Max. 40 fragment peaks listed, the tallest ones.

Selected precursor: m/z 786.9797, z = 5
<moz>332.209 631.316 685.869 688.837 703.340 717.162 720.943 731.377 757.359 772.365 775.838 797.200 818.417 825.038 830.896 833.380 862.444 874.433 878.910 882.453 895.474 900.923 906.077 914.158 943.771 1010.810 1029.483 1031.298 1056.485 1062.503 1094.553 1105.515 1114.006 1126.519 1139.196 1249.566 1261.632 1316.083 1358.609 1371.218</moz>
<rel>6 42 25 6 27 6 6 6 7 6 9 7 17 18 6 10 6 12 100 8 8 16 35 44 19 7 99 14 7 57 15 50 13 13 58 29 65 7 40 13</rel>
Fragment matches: y7 (731.38), y8 (818.42), y12 (1261.63), y12^2 (631.32), y13^2 (688.84), y14^2 (757.36), y15^2 (830.90), y23^2 (1249.57), y23^3 (833.38), y25^2 (1358.61), y25^3 (906.08), y26^3 (943.77), y29^3 (1029.48), y31^3 (1105.52), y32^3 (1139.20), b21^2 (1062.50)
Proposed peptides: {"FALSPTEVGSLISMGSKDSSEFFHDPSMKSSNAGQVR": "90%"}
Modified residues: none | Molecular formula: C169H264N46O58S2 | Theoretical neutral mass: 3929.8564 Da | Error: +1.5 ppm | Bond coverage: 13 of 36 | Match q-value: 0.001 | Precursor neutral mass: 3929.862 Da

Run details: Species sampled: Arabidopsis thaliana. The sample: material: rosette leaf, StrepTactin affinity eluate. Digestion of the proteins employed trypsin. These spectra were measured on Q Exactive.